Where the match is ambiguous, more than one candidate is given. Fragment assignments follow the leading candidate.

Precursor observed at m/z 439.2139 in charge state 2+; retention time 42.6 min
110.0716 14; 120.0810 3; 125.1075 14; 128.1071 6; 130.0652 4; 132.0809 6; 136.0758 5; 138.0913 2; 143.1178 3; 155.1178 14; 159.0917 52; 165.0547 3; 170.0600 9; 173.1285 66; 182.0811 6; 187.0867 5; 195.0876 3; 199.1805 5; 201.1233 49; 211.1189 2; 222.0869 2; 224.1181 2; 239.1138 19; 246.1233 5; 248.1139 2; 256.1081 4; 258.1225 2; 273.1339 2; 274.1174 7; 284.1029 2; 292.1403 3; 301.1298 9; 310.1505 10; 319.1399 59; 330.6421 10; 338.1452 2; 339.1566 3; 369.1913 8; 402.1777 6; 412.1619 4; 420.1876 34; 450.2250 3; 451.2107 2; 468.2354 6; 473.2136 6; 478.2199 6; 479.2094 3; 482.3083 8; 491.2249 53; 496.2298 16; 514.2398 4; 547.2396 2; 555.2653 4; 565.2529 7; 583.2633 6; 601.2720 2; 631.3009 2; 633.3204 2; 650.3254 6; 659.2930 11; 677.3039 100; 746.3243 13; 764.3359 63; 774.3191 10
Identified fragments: 182.08 -> y1 +Y | 319.14 -> y2 +H | 420.19 -> y3 +T | 491.22 -> y4 +A | 677.30 -> y5 +W | 339.16 -> y5++ | 764.34 -> y6 +S | 201.12 -> b2 +LS | 301.13 -> y2-H2O | 402.18 -> y3-H2O | 473.21 -> y4-H2O | 659.29 -> y5-H2O | 746.32 -> y6-H2O | 369.19 -> b3-H2O | 173.13 -> a2 | 211.12 -> internal TH-CO | 239.11 -> internal TH | 246.12 -> internal SW-CO | 256.11 -> internal SW-H2O | 258.12 -> internal WA | 274.12 -> internal SW | 292.14 -> internal ATH-H2O | 310.15 -> internal ATH | 496.23 -> internal WATH | 110.07 -> Imm-H | 136.08 -> Imm-Y | 159.09 -> Imm-W
Interpretation: LSWATHY (0.99)
PTMs: none | Elemental formula: C42H56N10O11 | Theoretical neutral mass: 876.4130 Da | Error: +0.3 ppm | Matched intensity: 78% | From protein: FAD-dependent oxidoreductase domain-containing protein 2 (FOXRED2, Q8IWF2) | Position in protein: 249-255 | Taxon: Homo sapiens | Measured neutral mass: 876.413 Da | Residues whose order the peaks leave open: none

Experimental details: This sample is of Homo sapiens origin. Frag. method: HCD.